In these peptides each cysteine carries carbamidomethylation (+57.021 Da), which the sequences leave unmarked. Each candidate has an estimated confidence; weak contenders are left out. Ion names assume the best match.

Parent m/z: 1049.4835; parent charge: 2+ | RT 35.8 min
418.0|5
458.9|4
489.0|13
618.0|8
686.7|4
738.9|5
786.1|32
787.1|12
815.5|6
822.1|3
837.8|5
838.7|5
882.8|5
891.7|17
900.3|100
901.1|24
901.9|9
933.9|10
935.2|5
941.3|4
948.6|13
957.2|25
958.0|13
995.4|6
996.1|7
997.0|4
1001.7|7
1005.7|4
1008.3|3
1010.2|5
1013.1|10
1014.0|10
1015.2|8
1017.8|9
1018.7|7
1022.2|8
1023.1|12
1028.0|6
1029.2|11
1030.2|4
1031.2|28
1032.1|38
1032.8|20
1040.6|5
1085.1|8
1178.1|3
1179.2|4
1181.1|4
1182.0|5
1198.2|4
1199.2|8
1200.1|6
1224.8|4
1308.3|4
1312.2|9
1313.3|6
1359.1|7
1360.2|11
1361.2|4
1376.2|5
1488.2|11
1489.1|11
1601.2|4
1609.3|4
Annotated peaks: 418.0 -> y3 +QDR | 489.0 -> y4 +A | 618.0 -> y5 +E | 786.1 -> y7 +PA | 1085.1 -> y10 +GQN | 1488.2 -> y13 +ECN | 957.2 -> y17++ | 1013.1 -> b9 | 1198.2 -> b11 +GQ | 1312.2 -> b12 +N | 1010.2 -> y9-H2O | 995.4 -> b9-H2O | 996.1 -> b9-NH3 | 900.3 -> y8 or y16++ | 787.1 -> y7 13C | 997.0 -> b9-NH3 13C | 1313.3 -> b12 13C | 1489.1 -> y13 13C
Best hit: AINPTLECNGQNPAEAQDR (very strong)
Mods: only the fixed ones | Formula: C84H136N28O33S | Intensity explained: 42% | Backbone bonds with an ion: 8 of 18

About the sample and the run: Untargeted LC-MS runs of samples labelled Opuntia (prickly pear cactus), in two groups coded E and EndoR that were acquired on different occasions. Digestion protease: trypsin. Fragmentation technique: CID. Fragments were measured at unit resolution, so match them within 0.5 m/z.